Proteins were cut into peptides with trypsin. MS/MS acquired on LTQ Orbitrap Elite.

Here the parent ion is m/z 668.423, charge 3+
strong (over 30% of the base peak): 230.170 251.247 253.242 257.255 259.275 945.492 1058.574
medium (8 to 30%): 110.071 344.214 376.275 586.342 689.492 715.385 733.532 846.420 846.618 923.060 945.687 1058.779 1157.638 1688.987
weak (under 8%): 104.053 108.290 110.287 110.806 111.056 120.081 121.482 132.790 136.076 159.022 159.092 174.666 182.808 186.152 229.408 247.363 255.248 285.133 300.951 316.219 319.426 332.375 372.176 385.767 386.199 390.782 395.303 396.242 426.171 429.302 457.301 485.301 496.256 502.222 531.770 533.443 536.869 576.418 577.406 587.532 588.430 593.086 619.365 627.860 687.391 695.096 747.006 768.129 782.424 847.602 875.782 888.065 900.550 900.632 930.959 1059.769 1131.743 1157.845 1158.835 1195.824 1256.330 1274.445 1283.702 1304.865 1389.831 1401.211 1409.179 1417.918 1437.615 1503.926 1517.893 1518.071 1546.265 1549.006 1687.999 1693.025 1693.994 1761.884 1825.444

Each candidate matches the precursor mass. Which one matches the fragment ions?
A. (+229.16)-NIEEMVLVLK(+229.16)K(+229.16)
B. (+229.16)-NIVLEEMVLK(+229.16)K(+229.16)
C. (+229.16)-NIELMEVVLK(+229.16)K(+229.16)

A; (+229.16)-NIEEMVLVLK(+229.16)K(+229.16). b and y ion matches: 15 for A, 8 for B and 10 for C.

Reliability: secure, 99%
Fragment annotation:
  104.053 M immonium
  230.170 cleaved tag
  316.219 a1
  344.214 b1
  372.176 internal IEE
  376.275 y1
  429.302 a2
  457.301 b2
  586.342 b3
  687.391 a4
  715.385 b4
  733.532 y2
  846.420 b5
  846.618 y3
  945.492 b6
  945.687 y4
  1058.574 b7
  1058.779 y5
  1157.638 b8
  1157.845 y6
  1417.918 y8